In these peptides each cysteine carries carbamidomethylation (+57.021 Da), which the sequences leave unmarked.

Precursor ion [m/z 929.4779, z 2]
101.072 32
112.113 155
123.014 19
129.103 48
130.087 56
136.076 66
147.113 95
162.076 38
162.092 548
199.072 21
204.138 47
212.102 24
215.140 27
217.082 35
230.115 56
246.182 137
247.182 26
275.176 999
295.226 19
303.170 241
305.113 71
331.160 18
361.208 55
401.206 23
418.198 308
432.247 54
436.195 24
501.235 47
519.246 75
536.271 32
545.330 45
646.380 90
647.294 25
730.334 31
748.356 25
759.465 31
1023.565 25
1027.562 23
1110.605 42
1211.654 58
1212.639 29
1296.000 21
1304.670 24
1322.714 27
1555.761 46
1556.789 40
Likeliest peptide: [Delta:H(2)C(2)]-LYDTQTSTYITLADVK - 85%
Theoretical neutral mass: 1856.9408 Da
Intensity explained: 73%
Bond coverage: 13 of 15
Source protein: Polyhydroxyalkanoate synthesis repressor PhaR (phaR, Q0KBP6)
Location: 20-35
Peak labels: 101.072 (imm(Q)) | 112.113 (a1) | 129.103 (y1-H2O) | 130.087 (y1-NH3) | 136.076 (imm(Y)) | 147.113 (y1) | 199.072 (internal-DT-H2O) | 212.102 (internal-TQ-H2O) | 215.140 (internal-IT) | 217.082 (internal-DT) | 230.115 (internal-TQ) | 246.182 (y2) | 275.176 (a2) | 303.170 (b2) | 331.160 (internal-TQT) | 361.208 (y3) | 401.206 (internal-TLAD) | 418.198 (b3) | 432.247 (y4) | 501.235 (b4-H2O) | 519.246 (b4) | 545.330 (y5) | 646.380 (y6) | 730.334 (b6-H2O) | 748.356 (b6) | 759.465 (y7) | 1023.565 (y9) | 1110.605 (y10) | 1211.654 (y11)

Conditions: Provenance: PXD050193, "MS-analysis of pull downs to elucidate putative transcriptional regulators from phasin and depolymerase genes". Sample species: Cupriavidus necator H16. Conditions of this sample: strain: Re2058/pCB113 (derived from H16); material: promoter pull-down eluate from crude protein extract; medium: mineral salts medium with canola oil and urea; treatment: promoter DNA pull-down. Protease used: trypsin. Note that the instrument was Q Exactive HF. Fragment m/z values are singly charged equivalents where a charge could be assigned, and as recorded otherwise.